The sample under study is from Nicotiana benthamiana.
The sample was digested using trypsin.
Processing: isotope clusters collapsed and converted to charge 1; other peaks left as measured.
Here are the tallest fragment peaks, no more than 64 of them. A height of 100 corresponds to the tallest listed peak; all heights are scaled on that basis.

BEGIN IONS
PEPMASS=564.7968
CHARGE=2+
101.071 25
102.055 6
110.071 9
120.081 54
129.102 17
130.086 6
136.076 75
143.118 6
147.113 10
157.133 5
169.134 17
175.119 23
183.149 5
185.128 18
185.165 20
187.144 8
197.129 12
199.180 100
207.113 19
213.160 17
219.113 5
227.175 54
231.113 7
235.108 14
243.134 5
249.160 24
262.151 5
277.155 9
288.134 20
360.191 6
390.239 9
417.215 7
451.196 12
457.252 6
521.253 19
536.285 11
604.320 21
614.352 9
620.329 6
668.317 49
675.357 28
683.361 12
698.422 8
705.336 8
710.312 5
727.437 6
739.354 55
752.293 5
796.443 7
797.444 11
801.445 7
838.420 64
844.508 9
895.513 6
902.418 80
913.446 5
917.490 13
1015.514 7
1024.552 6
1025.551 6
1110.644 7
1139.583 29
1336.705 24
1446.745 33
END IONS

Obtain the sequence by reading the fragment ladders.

Taking the precursor at m/z 564.7968 with its charge of 2+, we get a neutral mass of 1127.579 Da.

y series, reading in from the C-terminus, initial value water plus a proton (19.018):
y1 175.119: +156.101 = R
y(n) 521.253: +346.134 = residues not identified by this step
y(n) 668.317: +147.064 = F
y(n) 739.354: +71.037 = A
y(n) 902.418: +163.064 = Y
Delta (MH+ - last y): 226.17 = a gap consistent with L/I + L/I

The b-ion series, read from the N-terminus, with a start of 1.007 (one proton):
b2 227.175: +226.168 = a gap consistent with L/I + L/I
b3 390.239: +163.064 = Y

So far the sequence reads <gap 226.168>YAF<gap 346.134>R, with masses in place of the unread parts.

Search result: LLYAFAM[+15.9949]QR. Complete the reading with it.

226.168: LL, 226.168 by calculation
346.134: AM[+15.9949]Q, 346.131 by calculation
Peptide mass: 1127.580 Da (calculated).

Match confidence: 0.99
Interpreted peaks:
  175.119 y1+
  521.253 y4+
  668.317 y5+
  739.354 y6+
  902.418 y7+
  227.175 b2+
  390.239 b3+
  457.252 y4-CH4SO+
  604.320 y5-CH4SO+
  675.357 y6-CH4SO+
  838.420 y7-CH4SO+
  199.180 a2+
  207.113 YA-CO internal
  219.113 AF internal
  235.108 YA internal
  249.160 LY-CO internal
  277.155 LY internal
  101.071 imm Q
  120.081 imm F
  136.076 imm Y